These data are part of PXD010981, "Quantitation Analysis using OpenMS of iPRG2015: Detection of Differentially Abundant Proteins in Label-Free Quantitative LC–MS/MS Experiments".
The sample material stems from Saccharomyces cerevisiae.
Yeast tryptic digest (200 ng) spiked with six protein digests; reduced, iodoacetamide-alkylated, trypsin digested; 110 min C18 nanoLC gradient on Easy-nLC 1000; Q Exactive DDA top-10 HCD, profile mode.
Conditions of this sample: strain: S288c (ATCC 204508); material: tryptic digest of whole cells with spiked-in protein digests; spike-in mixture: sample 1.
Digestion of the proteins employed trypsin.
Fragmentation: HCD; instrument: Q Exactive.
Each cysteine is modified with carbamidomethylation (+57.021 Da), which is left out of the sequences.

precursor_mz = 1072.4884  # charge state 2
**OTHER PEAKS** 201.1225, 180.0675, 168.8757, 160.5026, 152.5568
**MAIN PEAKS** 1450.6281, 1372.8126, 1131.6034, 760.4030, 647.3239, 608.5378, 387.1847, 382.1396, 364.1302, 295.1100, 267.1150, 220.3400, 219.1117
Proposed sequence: YMSIAQCCEQLLEIEEK
Chance of being right: 90%
Theoretical neutral mass: 2142.9636 Da; Precursor error: -0.6 ppm; Intensity explained: 69%; Protein match: Diphthine methyl ester synthase (DPH5, P32469); Protein's organism: Saccharomyces cerevisiae; Measured neutral mass: 2142.962 Da
Fragment assignments:
201.12	int. SI
267.12	a2
295.11	b2
364.13	b3-H2O
382.14	b3
387.18	y3-H2O
647.32	y5
760.40	y6
1450.63	y11